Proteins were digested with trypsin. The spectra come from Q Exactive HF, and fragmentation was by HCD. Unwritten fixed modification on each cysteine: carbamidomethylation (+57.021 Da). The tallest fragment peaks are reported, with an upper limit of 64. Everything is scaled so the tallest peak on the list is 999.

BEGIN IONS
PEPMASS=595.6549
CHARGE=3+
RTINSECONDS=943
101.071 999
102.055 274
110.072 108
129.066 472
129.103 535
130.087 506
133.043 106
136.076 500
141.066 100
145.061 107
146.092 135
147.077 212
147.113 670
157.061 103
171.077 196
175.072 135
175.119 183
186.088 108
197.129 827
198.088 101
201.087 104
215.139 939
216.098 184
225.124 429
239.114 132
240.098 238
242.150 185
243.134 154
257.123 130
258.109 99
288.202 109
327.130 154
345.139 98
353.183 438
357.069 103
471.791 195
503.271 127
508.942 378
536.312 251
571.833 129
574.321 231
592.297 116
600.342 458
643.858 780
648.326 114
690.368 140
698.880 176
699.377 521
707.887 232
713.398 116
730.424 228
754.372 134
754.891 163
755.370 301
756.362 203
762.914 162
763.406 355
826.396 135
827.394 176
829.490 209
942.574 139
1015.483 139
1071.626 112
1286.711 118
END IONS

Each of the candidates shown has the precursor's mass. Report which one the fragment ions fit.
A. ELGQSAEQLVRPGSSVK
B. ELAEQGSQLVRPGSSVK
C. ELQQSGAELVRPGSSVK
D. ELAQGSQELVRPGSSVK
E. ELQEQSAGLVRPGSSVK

Candidate C. A count of matched b and y ions gives 8 for A, 7 for B, 14 for C, 12 for D and 8 for E.

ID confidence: 0.99
Assigned peaks: Imm-Q = 101.071; a1 = 102.055; int. GA = 129.066; y1-H2O = 129.103; y1-NH3 = 130.087; int. SG = 145.061; int. SS-CO = 147.077; y1 = 147.113; int. SS-H2O = 157.061; int. SS = 175.072; int. QS-H2O = 198.088; int. AE = 201.087; a2 = 215.139; int. QS = 216.098; b2-H2O = 225.124; int. GAE-H2O = 240.098; int. LQ = 242.150; b2 = 243.134; int. QQ = 257.123; int. GAE = 258.109; int. SGAE = 345.139; b3-H2O = 353.183; y9 2+ = 471.791; y10 2+ = 536.312; y11 2+ = 571.833; y6 = 574.321; y12 2+ = 600.342; y13 2+ = 643.858; y14-H2O 2+ = 698.880; y14-NH3 2+ = 699.377; y14 2+ = 707.887; y7-NH3 = 713.398; y7 = 730.424; y15-H2O 2+ = 762.914; y15-NH3 2+ = 763.406; y8 = 829.490; y9 = 942.574; y10 = 1071.626; y13 = 1286.711